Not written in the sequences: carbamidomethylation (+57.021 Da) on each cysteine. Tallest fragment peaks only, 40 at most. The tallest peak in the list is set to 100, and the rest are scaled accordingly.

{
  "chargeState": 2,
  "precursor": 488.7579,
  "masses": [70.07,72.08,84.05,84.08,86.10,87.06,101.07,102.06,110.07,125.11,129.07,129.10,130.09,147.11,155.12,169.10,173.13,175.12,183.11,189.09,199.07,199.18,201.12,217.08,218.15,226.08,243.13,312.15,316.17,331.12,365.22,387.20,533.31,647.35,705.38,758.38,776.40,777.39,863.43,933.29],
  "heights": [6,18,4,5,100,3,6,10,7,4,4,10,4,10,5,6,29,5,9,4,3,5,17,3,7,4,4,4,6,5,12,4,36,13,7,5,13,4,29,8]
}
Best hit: LSENPAFAK (99%)
Share of listed intensity explained: 82%; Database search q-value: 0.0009; Protein match: Uncharacterized protein (SMACR_01282, A0A8S8ZXI4); Protein positions: 133-141; Species: Sordaria macrospora
Explained peaks: 147.11 -> y1 +K, 218.15 -> y2 +A, 365.22 -> y3 +F, 533.31 -> y5 +PA, 647.35 -> y6 +N, 776.40 -> y7 +E, 863.43 -> y8 +S, 201.12 -> b2 +LS, 129.10 -> y1-18, 130.09 -> y1-17, 758.38 -> y7-18, 183.11 -> b2-18, 312.15 -> b3-18, 173.13 -> a2, 169.10 -> int PA, 189.09 -> int SE-28, 199.07 -> int SE-18, 217.08 -> int SE, 316.17 -> int PAF, 331.12 -> int SEN, 387.20 -> int PAFA, 70.07 -> imm P, 84.05 -> imm E-18, 84.08 -> imm K-17, 86.10 -> imm L/I, 87.06 -> imm N, 102.06 -> imm E

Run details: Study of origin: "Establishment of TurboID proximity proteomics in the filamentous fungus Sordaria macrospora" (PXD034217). Organism: Sordaria macrospora. Sample conditions: material: mycelium; medium: Sordaria Westergaard's medium with 50 nM biotin and 40 mg/L arginine; time: 4 days growth; treatment: biotin boost 10 µM, 30 min; extract: biotin affinity purification (Strep-Tactin). The protease here was trypsin. The instrument used was Q Exactive HF. Note that fragments of known charge are reported as if singly charged.